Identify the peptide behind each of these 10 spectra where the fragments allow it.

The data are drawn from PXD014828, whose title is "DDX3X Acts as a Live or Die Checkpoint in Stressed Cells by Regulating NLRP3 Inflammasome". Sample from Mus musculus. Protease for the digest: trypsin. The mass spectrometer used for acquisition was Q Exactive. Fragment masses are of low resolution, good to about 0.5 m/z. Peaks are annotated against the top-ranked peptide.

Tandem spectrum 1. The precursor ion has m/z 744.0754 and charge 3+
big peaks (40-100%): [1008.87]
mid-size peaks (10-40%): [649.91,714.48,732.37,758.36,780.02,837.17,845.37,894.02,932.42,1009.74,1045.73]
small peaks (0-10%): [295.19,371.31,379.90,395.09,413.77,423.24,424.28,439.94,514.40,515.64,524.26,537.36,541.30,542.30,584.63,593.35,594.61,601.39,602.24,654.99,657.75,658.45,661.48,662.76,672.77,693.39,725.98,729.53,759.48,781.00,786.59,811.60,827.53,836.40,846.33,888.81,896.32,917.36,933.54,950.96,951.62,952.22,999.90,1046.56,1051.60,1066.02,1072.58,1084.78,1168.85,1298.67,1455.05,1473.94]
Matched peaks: 1008.87 [y18 2+] | 649.91 [y12 2+] | 932.42 [b8] | 894.02 [y16 2+] | 1045.73 [b9] | 999.90 [y18-H2O 2+ or y18-NH3 2+] | 593.35 [y11 2+] | 933.54 [b8 isotope] | 950.96 [y17 2+] | 1046.56 [b9 isotope] | 541.30 [b5-H2O] | 827.53 [y15-H2O 2+] | 836.40 [y15 2+] | 1298.67 [y12]
Putative IDs:
1. TLDNDIM[+15.9949]LIKLSSPVTLNAR (favoured, 70%)
2. TLN[+0.9840]NDIM[+15.9949]LIKLSSPVTLNAR (outside chance, 5%)
3. TLN[+0.9840]NDIM[+15.9949]LLKLSSPVTLNAR (outside chance, 5%)
4. TLNN[+0.9840]DIM[+15.9949]LIKLSSPVTLNAR (outside chance, 5%)
Measured neutral mass: 2229.204 Da

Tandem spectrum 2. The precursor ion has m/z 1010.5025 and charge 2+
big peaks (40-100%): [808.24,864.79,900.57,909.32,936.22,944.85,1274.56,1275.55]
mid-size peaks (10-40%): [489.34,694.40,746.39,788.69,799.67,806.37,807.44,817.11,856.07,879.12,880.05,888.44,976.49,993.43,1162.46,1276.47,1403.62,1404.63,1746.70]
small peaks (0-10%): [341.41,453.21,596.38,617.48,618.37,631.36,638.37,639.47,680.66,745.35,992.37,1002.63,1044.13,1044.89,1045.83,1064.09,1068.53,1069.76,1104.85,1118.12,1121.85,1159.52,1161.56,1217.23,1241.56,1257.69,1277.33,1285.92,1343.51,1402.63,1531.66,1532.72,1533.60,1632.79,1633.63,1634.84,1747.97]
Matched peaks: nothing assigned
Putative IDs: no reliable match
Measured neutral mass: 2018.990 Da

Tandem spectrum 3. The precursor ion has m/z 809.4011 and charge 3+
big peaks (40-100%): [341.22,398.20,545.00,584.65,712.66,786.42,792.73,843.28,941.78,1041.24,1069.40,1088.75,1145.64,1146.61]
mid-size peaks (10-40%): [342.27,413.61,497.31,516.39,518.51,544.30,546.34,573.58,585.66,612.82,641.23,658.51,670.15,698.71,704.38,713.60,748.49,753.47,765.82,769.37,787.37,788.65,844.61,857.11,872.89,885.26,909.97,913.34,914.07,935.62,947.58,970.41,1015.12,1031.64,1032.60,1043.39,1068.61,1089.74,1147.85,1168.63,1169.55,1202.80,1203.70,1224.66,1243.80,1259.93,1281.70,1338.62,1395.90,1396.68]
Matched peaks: 1145.64 [y11] | 1088.75 [y10] | 545.00 [y10 2+] | 341.22 [y3] | 792.73 [y15 2+] | 1146.61 [y11 isotope] | 843.28 [b7] | 1031.64 [y9] | 1043.39 [b19 2+] | 1032.60 [y9 isotope] | 1089.74 [y10 isotope] | 516.39 [y9 2+] | 748.49 [y6] | 573.58 [y11 2+] | 641.23 [b11 2+] | 913.34 [b17 2+] | 1281.70 [b11] | 1338.62 [b12] | 1168.63 [b10]
Putative IDs:
1. E[+57.0215]C[+57.0215]PPC[+57.0215]AAPDLLGGPSVFIFPPK (outside chance, 15%)
2. [+57.0215]-EC[+57.0215]PPC[+57.0215]AAPDLLGGPSVFIFPPK (outside chance, 15%)
3. EC[+57.0215]PPC[+57.0215]AAPD[+57.0215]LLGGPSVFIFPPK (outside chance, 5%)
The fragments leave the site open.
Measured neutral mass: 2425.181 Da

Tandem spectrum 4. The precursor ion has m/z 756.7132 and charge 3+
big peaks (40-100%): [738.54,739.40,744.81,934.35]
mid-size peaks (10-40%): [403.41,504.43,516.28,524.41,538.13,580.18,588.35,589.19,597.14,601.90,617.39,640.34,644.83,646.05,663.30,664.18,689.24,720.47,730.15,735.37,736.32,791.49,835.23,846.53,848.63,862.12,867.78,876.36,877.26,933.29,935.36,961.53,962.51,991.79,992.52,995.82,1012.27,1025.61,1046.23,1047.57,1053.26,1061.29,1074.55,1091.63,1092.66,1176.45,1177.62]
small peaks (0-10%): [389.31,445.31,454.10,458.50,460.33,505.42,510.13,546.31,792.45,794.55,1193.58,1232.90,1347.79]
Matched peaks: 738.54 [b13 2+] | 934.35 [b8] | 1025.61 [b18 2+] | 876.36 [b15 2+] | 1061.29 [b19 2+] | 935.36 [b8 isotope] | 1047.57 [b9] | 933.29 [b16 2+] | 1176.45 [b10] | 617.39 [b11 2+] | 524.41 [b9 2+] | 1177.62 [b10 isotope] | 835.23 [b7] | 1347.79 [b12]
Putative IDs:
1. LGEH[+57.0215]NINVLEGNEQFIDAAK (outside chance, 30%)
2. [+57.0215]-LGEHNINVLEGNEQFIDAAK (outside chance, 25%)
3. LGE[+57.0215]HNINVLEGNEQFIDAAK (outside chance, 15%)
The fragments leave the site open.
Measured neutral mass: 2267.118 Da

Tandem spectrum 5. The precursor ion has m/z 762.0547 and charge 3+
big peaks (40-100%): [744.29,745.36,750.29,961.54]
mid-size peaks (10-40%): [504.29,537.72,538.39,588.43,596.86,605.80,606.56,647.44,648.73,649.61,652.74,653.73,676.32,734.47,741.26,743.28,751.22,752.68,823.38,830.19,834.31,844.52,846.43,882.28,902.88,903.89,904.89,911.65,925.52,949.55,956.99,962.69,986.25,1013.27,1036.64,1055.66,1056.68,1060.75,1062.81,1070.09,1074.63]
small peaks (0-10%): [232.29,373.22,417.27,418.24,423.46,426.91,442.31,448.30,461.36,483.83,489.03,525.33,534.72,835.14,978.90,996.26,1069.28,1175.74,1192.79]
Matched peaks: nothing assigned
Putative IDs: unknown
Measured neutral mass: 2283.142 Da

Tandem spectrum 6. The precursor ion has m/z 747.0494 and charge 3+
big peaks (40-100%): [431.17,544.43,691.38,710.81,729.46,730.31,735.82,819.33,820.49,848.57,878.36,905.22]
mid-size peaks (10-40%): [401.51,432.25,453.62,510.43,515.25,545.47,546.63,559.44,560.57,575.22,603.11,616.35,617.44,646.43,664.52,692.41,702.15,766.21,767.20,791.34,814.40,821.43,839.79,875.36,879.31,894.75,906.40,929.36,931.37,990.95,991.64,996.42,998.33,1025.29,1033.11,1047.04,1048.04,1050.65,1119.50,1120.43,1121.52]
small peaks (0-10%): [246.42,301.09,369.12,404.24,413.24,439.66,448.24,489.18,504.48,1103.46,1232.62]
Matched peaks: 544.43 [y5] | 848.57 [b14 2+] | 729.46 [y7] | 1120.43 [y10] | 560.57 [b9 2+] | 991.64 [b8] | 545.47 [y5 isotope] | 1119.50 [b9] | 1121.52 [y10 isotope] | 1047.04 [b18 2+] | 791.34 [b13 2+] | 515.25 [b4] | 246.42 [y2] | 1103.46 [y10-NH3]
Putative IDs:
1. DWNVDLIPKFLMANGQLVK, carrying a potassium ion in place of a proton (+37.956 Da) at an undetermined site (probable, 90%)
Measured neutral mass: 2238.126 Da

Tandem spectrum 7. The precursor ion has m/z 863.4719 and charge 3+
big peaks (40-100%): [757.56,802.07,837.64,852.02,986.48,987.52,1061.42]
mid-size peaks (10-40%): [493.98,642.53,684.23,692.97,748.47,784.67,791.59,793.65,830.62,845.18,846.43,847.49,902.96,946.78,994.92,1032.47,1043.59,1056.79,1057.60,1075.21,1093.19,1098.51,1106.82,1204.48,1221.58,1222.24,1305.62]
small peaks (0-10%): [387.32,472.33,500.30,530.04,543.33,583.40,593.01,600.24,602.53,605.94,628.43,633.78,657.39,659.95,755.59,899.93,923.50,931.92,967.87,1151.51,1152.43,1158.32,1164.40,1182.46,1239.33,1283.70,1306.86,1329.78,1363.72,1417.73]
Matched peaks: 986.48 [y9] | 802.07 [b15 2+] | 987.52 [y9 isotope] | 757.56 [b14-H2O 2+] | 1057.60 [y10] | 493.98 [y9 2+] | 692.97 [b13 2+] | 1305.62 [y12] | 1204.48 [y11] | 902.96 [y17 2+] | 1221.58 [b23 2+] | 1098.51 [b21-H2O 2+] | 642.53 [b12 2+] | 899.93 [b17 2+] | 593.01 [b11 2+] | 387.32 [b3] | 1152.43 [y22 2+] | 1283.70 [b12]
Putative IDs:
1. [+57.0215]-VETGVLKPGM[+15.9949]VVTFAPVNVTTEVK (uncertain, 50%)
2. VE[+57.0215]TGVLKPGM[+15.9949]VVTFAPVNVTTEVK (outside chance, 20%)
The fragments leave the site open.
Measured neutral mass: 2587.394 Da

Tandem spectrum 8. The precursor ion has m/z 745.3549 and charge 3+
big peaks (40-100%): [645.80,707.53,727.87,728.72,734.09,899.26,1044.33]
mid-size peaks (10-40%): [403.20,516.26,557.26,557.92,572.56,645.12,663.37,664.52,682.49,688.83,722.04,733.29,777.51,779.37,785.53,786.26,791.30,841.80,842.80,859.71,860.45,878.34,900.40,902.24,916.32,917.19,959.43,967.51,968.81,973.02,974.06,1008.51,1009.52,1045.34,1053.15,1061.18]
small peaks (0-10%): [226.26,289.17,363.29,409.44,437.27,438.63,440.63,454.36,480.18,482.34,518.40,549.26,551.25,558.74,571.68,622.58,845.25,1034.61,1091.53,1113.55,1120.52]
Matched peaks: 899.26 [y16 2+] | 645.80 [b12 2+ or y17 3+] | 1044.33 [b19 2+] | 688.83 [y18 3+] | 842.80 [y15 2+] | 786.26 [y14 2+] | 664.52 [b6] | 860.45 [b8-NH3] | 777.51 [y7] | 916.32 [b16 2+] | 1061.18 [y19 2+] | 403.20 [y4] | 551.25 [b5] | 437.27 [b4] | 622.58 [y11 2+] | 549.26 [y10-H2O 2+] | 289.17 [y3]
Putative IDs:
1. LGEHNINVLEGNEQFVNAAK and a calcium ion in place of two protons (+37.947 Da), position not fixed by the fragments (probable, 90%)
Measured neutral mass: 2233.043 Da

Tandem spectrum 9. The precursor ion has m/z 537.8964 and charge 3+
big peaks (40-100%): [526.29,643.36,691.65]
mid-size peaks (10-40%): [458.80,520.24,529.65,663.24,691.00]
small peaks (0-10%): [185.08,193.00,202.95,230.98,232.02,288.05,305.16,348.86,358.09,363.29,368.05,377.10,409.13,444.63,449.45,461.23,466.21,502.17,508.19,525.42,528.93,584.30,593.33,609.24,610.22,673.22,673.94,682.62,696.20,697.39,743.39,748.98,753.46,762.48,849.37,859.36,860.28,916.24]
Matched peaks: 691.65 [y11 2+] | 458.80 [b7 2+] | 696.20 [y6] | 230.98 [b2] | 502.17 [b8 2+] | 609.24 [y5] | 508.19 [y4] | 409.13 [y3] | 697.39 [y6 isotope] | 202.95 [a2] | 377.10 [b6 2+] | 859.36 [y7] | 368.05 [b6-H2O 2+] | 610.22 [y5 isotope] | 860.28 [y7 isotope] | 916.24 [b7]
Putative IDs:
1. DDPH[+57.0215]AC[+57.0215]YSTVFDK (outside chance, 35%)
2. DD[+57.0215]PHAC[+57.0215]YSTVFDK (outside chance, 25%)
3. [+57.0215]-DDPHAC[+57.0215]YSTVFDK (outside chance, 10%)
4. D[+57.0215]DPHAC[+57.0215]YSTVFDK (outside chance, 5%)
The fragments leave the site open.
Measured neutral mass: 1610.667 Da

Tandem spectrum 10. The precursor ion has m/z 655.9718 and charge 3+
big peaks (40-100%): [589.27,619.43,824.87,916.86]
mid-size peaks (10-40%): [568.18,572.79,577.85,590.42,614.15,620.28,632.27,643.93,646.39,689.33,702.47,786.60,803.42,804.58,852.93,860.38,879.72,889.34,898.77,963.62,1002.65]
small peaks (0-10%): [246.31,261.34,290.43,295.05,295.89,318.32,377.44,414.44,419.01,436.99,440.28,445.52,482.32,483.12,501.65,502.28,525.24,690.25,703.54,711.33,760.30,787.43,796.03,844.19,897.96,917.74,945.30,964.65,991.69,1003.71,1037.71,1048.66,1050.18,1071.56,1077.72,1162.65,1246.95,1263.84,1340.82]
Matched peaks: 572.79 [b10-H2O 2+] | 897.96 [y16 2+] | 1162.65 [b10] | 760.30 [b7]
Putative IDs:
1. K[+43.0058]MEDGVGC[+57.0215]LETAEEAKR (uncertain, 40%)
Measured neutral mass: 1964.894 Da